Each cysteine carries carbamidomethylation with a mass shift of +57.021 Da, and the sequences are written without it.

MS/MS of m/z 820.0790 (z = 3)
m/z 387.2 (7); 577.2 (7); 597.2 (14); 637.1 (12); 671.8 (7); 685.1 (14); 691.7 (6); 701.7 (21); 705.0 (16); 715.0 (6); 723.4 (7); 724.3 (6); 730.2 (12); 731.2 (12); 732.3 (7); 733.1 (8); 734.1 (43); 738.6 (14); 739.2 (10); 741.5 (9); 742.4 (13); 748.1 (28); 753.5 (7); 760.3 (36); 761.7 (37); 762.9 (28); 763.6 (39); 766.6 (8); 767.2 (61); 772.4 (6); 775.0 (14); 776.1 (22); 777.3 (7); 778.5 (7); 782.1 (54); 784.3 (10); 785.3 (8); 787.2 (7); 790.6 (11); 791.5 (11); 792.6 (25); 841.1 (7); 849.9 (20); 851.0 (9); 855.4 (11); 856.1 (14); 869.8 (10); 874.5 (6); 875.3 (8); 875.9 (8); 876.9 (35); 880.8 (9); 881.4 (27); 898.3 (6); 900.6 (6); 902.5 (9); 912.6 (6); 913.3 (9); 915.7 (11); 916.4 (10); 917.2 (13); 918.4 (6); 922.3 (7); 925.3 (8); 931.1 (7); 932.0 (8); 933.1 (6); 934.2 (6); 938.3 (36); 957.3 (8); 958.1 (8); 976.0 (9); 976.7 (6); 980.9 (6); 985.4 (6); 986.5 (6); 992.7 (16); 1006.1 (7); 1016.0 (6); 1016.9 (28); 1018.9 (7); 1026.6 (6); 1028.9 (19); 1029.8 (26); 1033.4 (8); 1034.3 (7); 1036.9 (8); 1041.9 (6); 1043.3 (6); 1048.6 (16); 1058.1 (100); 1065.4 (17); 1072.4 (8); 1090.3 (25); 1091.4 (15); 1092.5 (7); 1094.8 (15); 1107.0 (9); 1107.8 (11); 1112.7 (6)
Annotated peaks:
387.2,y4
597.2,y6 +PI
760.3,y7 +Y
875.3,y8 +D
1033.4,y10 +GT
1090.3,y11 +G
1028.9,y20(2+)
741.5,b7
685.1,b13(2+)
792.6,b16(2+) +GGT
849.9,b17(2+) +D
1036.9,b20(2+) +YPI
723.4,b7-18
1091.4,y11 iso1
What it could be:
  DTKGPEIRTGLTVGGTDYPISSGH: 0.99
Calculated monoisotopic mass: 2457.2136 Da
Error: +0.6 ppm
Share of listed intensity explained: 15%
Backbone bonds with an ion: 8 of 23
Precursor neutral mass: 2457.215 Da
Cleavage: one end was not made by the enzyme
Residues the ladder does not order: D1-G4, P5-I7, R8-V13, G15-T16, P19-I20, S21-H24

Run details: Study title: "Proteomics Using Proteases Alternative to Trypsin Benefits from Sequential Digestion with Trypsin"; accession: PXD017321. Taxonomy: Schizosaccharomyces pombe OY26. Recorded for this sample: strain: oy26; material: whole cell lysate; extract: in-gel digest with AspN. The digesting enzyme was Asp-N. Instrument = LTQ Orbitrap Elite; fragmentation = CID. Low-resolution MS/MS; allow 0.5 m/z on fragment masses.